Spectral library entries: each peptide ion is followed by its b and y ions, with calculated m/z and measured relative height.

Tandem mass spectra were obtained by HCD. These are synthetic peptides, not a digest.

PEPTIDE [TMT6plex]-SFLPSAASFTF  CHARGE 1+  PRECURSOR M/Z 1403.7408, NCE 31
<peaks>
	(267.1339,1) [y2]
	(317.2022,12) [b1]
	(414.2024,3) [y3]
	(464.2707,59) [b2]
	(577.3547,100) [b3]
	(674.4075,4) [b4]
	(761.4395,20) [b5]
	(827.3934,12) [y8]
	(832.4766,28) [b6]
	(903.5137,26) [b7]
	(940.4775,2) [y9]
	(990.5458,19) [b8]
	(1137.6141,8) [b9]
	(1238.6619,7) [b10]
</peaks>

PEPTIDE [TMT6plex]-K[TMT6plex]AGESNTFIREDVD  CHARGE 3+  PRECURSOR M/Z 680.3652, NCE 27
<peaks>
	(134.0448,13) [y1]
	(233.1132,7) [y2]
	(294.2177,20) [b1++]
	(329.7362,20) [b2++]
	(358.2470,20) [b3++]
	(422.7683,100) [b4++]
	(466.2843,40) [b5++]
	(523.3057,47) [b6++]
	(573.8296,67) [b7++]
	(633.2839,13) [y5]
	(647.3638,87) [b8++]
	(703.9058,60) [b9++]
	(746.3679,13) [y6]
	(893.4363,20) [y7]
	(1195.5590,13) [y10]
</peaks>

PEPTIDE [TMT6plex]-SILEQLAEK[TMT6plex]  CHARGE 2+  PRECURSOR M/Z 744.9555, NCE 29
<peaks>
	(317.2022,50) [b1]
	(376.2757,100) [y1]
	(430.2863,73) [b2]
	(505.3183,47) [y2]
	(543.3704,71) [b3]
	(576.3555,83) [y3]
	(672.4130,87) [b4]
	(689.4395,62) [y4]
	(800.4716,64) [b5]
	(817.4981,75) [y5]
	(913.5556,52) [b6]
	(946.5406,70) [y6]
	(984.5927,52) [b7]
	(1059.6248,68) [y7]
	(1113.6353,58) [b8]
	(1172.7089,29) [y8]
</peaks>

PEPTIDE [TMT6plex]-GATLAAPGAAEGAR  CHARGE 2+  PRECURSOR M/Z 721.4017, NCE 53
<peaks>
	(175.1190,91) [y1]
	(246.1561,10) [y2]
	(287.1917,76) [b1]
	(303.1775,49) [y3]
	(358.2288,76) [b2]
	(432.2201,5) [y4]
	(459.2765,100) [b3]
	(503.2572,4) [y5]
	(572.3605,71) [b4]
	(574.2944,3) [y6]
	(631.3158,3) [y7]
	(643.3976,50) [b5]
	(714.4348,19) [b6]
	(728.3686,7) [y8]
	(799.4057,2) [y9]
	(868.5090,2) [b8]
	(870.4428,3) [y10]
	(983.5269,2) [y11]
</peaks>

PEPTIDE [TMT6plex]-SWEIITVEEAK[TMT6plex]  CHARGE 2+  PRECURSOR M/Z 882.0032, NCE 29
<peaks>
	(317.2022,39) [b1]
	(376.2757,44) [y1]
	(447.3128,44) [y2]
	(503.2816,17) [b2]
	(576.3555,44) [y3]
	(632.3242,78) [b3]
	(705.3980,56) [y4]
	(745.4082,83) [b4]
	(804.4664,44) [y5]
	(858.4922,94) [b5]
	(905.5141,100) [y6]
	(959.5400,39) [b6]
	(1018.5982,67) [y7]
	(1058.6084,22) [b7]
	(1131.6823,44) [y8]
	(1187.6510,28) [b8]
	(1260.7249,22) [y9]
	(1316.6936,39) [b9]
	(1387.7307,17) [b10]
	(1446.8042,22) [y10]
</peaks>

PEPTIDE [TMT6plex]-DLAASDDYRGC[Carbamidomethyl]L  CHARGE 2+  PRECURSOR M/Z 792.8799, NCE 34
<peaks>
	(292.1326,7) [y2]
	(345.1971,61) [b1]
	(349.1540,3) [y3]
	(392.1763,2) [y6++]
	(458.2812,25) [b2]
	(505.2551,3) [y4]
	(529.3184,36) [b3]
	(600.3555,20) [b4]
	(618.8065,11) [b9++]
	(647.3173,2) [b10++]
	(668.3185,100) [y5]
	(687.3875,9) [b5]
	(727.3326,4) [b11++]
	(783.3454,20) [y6]
	(802.4144,20) [b6]
	(898.3723,2) [y7]
	(917.4413,62) [b7]
	(985.4044,5) [y8]
	(1056.4415,7) [y9]
	(1080.5046,4) [b8]
	(1127.4786,17) [y10]
	(1240.5626,17) [y11]
</peaks>

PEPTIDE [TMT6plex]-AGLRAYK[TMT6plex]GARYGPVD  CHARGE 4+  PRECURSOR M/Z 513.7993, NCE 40
<peaks>
	(134.0448,64) [y1]
	(301.2073,27) [b1]
	(314.2106,82) [b4++]
	(330.1660,27) [y3]
	(358.2288,100) [b2]
	(387.1874,9) [y4]
	(406.9290,27) [b7+++]
	(425.9361,36) [b8+++]
	(431.2608,9) [b6++]
	(449.6151,55) [b9+++]
	(471.3128,55) [b3]
	(501.6488,18) [b10+++]
	(556.0033,27) [b11+++]
	(584.6633,9) [y14+++]
	(596.3378,55) [y9++]
	(607.3614,27) [b13+++]
	(673.9191,9) [b9++]
	(677.8694,36) [y10++]
	(713.3880,82) [y11++]
	(834.4105,27) [y8]
</peaks>

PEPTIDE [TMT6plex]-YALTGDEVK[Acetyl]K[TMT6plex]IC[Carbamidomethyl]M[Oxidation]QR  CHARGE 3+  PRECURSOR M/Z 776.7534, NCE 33
<peaks>
	(175.1190,41) [y1]
	(303.1775,10) [y2]
	(393.2336,59) [b1]
	(450.2129,5) [y3]
	(464.2707,53) [b2]
	(540.7964,12) [y6++]
	(577.3547,55) [b3]
	(610.2436,11) [y4]
	(625.8492,6) [y7++]
	(675.3834,19) [y8++]
	(678.4024,24) [b4]
	(723.3276,12) [y5]
	(735.4238,15) [b5]
	(739.9047,72) [y9++]
	(803.4662,73) [b10++]
	(825.9289,16) [y11++]
	(850.4508,100) [b6]
	(860.0083,58) [b11++]
	(876.4527,9) [y12++]
	(932.9948,15) [y13++]
	(940.0236,24) [b12++]
	(968.5133,24) [y14++]
	(979.4934,44) [b7]
	(1078.5618,26) [b8]
	(1080.5856,9) [y6]
</peaks>

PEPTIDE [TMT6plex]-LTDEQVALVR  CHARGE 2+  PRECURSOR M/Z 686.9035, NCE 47
<peaks>
	(175.1190,100) [y1]
	(274.1874,13) [y2]
	(343.2543,33) [b1]
	(387.2714,9) [y3]
	(444.3019,15) [b2]
	(458.3085,10) [y4]
	(557.3770,6) [y5]
	(559.3289,77) [b3]
	(685.4355,16) [y6]
	(688.3715,53) [b4]
	(814.4781,32) [y7]
	(816.4301,76) [b5]
	(915.4985,19) [b6]
	(929.5051,5) [y8]
	(986.5356,13) [b7]
	(1030.5527,5) [y9]
</peaks>

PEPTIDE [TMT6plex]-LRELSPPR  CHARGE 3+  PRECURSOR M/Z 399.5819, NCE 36
<peaks>
	(175.1190,57) [y1]
	(185.1159,10) [y3++]
	(228.6319,2) [y4++]
	(250.1813,26) [b2++]
	(272.1717,25) [y2]
	(314.7026,21) [b3++]
	(343.2543,16) [b1]
	(369.2245,55) [y3]
	(371.2447,18) [b4++]
	(414.7607,100) [b5++]
	(427.7458,6) [y7++]
	(456.2565,54) [y4]
	(463.2870,6) [b6++]
	(569.3406,24) [y5]
	(628.3979,2) [b3]
	(698.3832,17) [y6]
	(741.4821,2) [b4]
	(828.5141,3) [b5]
</peaks>